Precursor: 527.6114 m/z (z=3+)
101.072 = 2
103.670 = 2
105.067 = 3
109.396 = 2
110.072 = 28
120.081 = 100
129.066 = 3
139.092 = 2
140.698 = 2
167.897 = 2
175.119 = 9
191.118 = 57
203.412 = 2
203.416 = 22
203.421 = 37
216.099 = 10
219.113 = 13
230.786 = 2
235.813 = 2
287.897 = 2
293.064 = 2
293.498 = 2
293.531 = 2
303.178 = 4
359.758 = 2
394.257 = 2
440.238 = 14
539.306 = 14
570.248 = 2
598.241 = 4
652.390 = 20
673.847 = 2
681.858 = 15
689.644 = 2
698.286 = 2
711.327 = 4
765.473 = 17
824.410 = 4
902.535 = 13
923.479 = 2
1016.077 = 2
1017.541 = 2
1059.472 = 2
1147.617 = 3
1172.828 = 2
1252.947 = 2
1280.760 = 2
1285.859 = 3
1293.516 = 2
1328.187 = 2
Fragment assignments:
  101.072 immonium Q
  110.072 immonium H
  120.081 immonium F
  175.119 y1
  191.118 a2
  216.099 int SQ
  219.113 b2
  303.178 y2
  440.238 y3
  539.306 y4
  652.390 y5
  681.858 y11^2+
  765.473 y6
  902.535 y7
  1147.617 y9
Plausible peptides:
#1 AFSQNMHLIVHQR - almost certain, 99%
Mods: none
Formula: C69H109N23O18S
Error: +5.2 ppm
Protein: Endothelial zinc finger protein induced by tumor necrosis factor alpha (ZNF71, Q9NQZ8)
Observed mass: 1579.812 Da

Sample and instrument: The sample was sourced from Homo sapiens. The sample: strain: U2OS; material: cells; method: Q Exactive HF; fraction: F4. Cleaved with trypsin. Tandem mass spectra were obtained by HCD.